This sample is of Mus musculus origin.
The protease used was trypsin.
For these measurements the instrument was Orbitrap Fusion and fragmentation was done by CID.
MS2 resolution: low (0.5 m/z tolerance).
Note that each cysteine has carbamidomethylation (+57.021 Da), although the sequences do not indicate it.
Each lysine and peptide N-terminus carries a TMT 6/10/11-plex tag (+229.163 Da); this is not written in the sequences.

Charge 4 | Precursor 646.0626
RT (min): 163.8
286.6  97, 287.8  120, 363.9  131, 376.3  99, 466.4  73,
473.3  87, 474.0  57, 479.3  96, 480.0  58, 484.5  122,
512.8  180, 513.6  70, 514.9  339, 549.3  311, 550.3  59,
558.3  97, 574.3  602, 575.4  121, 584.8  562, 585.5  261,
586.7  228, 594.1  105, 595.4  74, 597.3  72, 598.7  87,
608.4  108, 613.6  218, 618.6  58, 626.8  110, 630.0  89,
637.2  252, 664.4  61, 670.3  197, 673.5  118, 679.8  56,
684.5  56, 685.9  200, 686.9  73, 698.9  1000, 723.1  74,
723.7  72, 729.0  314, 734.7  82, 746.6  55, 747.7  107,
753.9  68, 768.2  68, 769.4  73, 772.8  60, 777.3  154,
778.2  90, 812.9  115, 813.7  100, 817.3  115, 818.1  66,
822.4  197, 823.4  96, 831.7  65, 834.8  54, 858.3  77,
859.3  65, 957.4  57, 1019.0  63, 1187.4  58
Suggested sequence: AQS[+79.9663]FDVASAPPAAEWAVPQSSR
Est. probability: 60%
Precursor neutral mass: 2580.221 Da
Fragment ions: 574.3: y5+, 514.9: b7++, 777.3: y15++ or b14-H3PO4++, 575.4: y5+ isotope, 287.8: y5++, 673.5: y6+, 812.9: y16++, 858.3: b5+, 957.4: b6+